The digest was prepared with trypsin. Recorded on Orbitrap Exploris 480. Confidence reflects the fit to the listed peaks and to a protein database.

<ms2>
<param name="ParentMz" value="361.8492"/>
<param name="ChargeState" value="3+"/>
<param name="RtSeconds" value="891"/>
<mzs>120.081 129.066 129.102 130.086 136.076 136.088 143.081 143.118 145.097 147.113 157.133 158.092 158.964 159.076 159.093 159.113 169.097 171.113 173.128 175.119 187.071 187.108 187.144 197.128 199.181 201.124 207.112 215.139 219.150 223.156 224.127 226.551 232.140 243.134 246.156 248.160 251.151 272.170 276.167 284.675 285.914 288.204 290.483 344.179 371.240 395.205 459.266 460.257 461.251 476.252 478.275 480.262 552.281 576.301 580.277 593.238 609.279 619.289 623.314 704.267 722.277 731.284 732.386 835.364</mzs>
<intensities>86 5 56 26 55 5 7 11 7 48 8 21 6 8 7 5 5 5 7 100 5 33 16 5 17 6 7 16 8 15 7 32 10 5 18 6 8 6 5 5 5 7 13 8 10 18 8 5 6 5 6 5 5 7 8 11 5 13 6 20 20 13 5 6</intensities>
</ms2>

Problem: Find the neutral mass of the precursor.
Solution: A neutral mass of 1082.526 Da follows from (m/z − 1.00728) × 3.

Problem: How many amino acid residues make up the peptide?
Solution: A total of 9 residues.

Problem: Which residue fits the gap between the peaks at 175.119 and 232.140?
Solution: With a residue mass of 57.021, glycine (G) matches the gap of 57.021.

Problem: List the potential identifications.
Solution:
  DVHLSHYGR	0.98

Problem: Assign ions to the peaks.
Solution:
175.119	y1
232.140	y2
395.205	y3
619.289	y5
732.386	y6
290.483	y7+++
552.281	b5
158.092	y1-NH3
476.252	y8-NH3++
187.108	a2
136.076	imm. Y